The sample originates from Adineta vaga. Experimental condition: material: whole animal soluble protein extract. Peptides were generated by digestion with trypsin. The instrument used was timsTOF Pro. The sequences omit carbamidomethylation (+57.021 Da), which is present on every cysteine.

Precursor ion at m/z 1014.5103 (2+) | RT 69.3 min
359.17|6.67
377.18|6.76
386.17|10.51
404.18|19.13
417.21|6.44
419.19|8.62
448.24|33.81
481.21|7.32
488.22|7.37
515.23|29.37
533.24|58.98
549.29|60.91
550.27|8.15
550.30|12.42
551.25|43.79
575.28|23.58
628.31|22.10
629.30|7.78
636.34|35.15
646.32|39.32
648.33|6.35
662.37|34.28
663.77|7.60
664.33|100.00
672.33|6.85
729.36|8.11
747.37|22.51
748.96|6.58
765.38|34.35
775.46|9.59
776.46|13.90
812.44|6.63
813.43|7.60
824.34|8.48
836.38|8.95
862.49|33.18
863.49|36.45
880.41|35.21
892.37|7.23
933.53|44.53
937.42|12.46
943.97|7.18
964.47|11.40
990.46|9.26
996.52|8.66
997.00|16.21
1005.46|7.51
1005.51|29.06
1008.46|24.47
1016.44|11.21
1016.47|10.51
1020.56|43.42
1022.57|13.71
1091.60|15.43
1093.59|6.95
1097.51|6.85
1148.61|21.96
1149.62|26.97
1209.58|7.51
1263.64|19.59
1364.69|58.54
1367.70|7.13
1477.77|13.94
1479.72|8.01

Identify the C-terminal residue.
It is lysine (K).

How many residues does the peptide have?
21 residues.

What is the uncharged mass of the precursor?
Neutral mass: 2027.006 Da; formula: (m/z − 1.00728) × 2.

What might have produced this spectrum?
  AASSSFITDGASASLVTSVEK: firm, 99%

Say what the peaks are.
664.33: b7; 533.24: b6-H2O; 1364.69: y14; 933.53: y9; 551.25: b6; 1020.56: y10; 646.32: b7-H2O; 863.49: y8 M+1; 880.41: b9; 636.34: a7; 765.38: b8; 662.37: y6; 862.49: y8; 1005.51: precursor-H2O²⁺; 1149.62: y12 M+1; 1008.46: b11; 747.37: b8-H2O; 1148.61: y12; 1263.64: y13; 404.18: b5; 1091.60: y11; 1477.77: y15; 937.42: b10; 386.17: b5-H2O; 775.46: y7; 990.46: b11-H2O

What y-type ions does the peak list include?
y6, y7, y8, y9, y10, y11, y12, y13, y14 and y15.

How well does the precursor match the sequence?
The m/z should be 1014.5102 in theory, so the error is +0.1 ppm.